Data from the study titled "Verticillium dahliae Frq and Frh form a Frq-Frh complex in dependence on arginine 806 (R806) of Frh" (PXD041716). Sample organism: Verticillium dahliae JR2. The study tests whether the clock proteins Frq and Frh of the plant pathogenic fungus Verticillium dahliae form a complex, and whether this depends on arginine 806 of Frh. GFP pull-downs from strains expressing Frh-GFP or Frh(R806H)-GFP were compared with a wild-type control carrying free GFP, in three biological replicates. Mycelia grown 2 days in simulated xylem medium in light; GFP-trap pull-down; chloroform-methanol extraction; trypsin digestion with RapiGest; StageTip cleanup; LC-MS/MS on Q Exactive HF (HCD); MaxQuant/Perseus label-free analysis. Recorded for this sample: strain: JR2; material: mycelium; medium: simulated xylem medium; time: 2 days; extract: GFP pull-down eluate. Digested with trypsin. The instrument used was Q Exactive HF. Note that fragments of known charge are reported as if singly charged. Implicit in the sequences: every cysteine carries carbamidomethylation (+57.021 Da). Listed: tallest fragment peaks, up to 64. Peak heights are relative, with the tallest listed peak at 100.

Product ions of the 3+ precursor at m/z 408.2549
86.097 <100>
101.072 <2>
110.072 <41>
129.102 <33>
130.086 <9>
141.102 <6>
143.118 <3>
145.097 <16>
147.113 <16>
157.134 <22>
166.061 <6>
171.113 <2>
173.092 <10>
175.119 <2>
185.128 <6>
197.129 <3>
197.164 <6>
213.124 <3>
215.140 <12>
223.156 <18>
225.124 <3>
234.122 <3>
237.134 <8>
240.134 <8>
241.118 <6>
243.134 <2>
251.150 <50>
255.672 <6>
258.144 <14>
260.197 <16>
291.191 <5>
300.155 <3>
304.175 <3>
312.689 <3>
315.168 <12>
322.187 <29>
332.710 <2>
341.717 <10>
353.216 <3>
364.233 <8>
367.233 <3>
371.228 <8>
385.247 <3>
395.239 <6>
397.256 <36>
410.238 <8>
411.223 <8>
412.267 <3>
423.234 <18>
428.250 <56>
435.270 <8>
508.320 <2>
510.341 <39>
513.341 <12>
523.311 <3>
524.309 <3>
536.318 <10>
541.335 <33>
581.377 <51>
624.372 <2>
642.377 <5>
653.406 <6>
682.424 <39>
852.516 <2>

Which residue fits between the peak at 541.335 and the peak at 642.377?
That is a gap of 101.042, so it matches threonine (T) (residue mass 101.048).

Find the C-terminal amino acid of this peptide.
Lysine [K].

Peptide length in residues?
Number of residues: 11.

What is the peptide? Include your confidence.
KELGITALHIK
Assignment confidence: 0.99

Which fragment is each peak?
147.113 -> y1+, 260.197 -> y2+, 397.256 -> y3+, 510.341 -> y4+, 255.672 -> y4++, 581.377 -> y5+, 291.191 -> y5++, 682.424 -> y6+, 341.717 -> y6++, 258.144 -> b2+, 371.228 -> b3+, 428.250 -> b4+, 541.335 -> b5+, 642.377 -> b6+, 129.102 -> y1-H2O+, 130.086 -> y1-NH3+, 332.710 -> y6-H2O++, 240.134 -> b2-H2O+, 241.118 -> b2-NH3+, 353.216 -> b3-H2O+, 410.238 -> b4-H2O+, 411.223 -> b4-NH3+, 524.309 -> b5-NH3+, 624.372 -> b6-H2O+, 312.689 -> b6-H2O++, 513.341 -> a5+, 143.118 -> internal LG-CO, 145.097 -> internal TA-CO, 157.134 -> internal AL-CO, 171.113 -> internal LG, 173.092 -> internal TA, 185.128 -> internal AL, 197.129 -> internal IT-H2O, 215.140 -> internal IT, 223.156 -> internal LH-CO, 225.124 -> internal EL-H2O, 243.134 -> internal EL, 251.150 -> internal LH, 300.155 -> internal ELG, 322.187 -> internal ALH, 364.233 -> internal LHI, 385.247 -> internal LGIT, 423.234 -> internal TALH, 435.270 -> internal ALHI, 86.097 -> Imm-L/I, 110.072 -> Imm-H

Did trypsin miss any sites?
missed=1; after K1.

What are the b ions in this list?
b2, b3, b4, b5 and b6.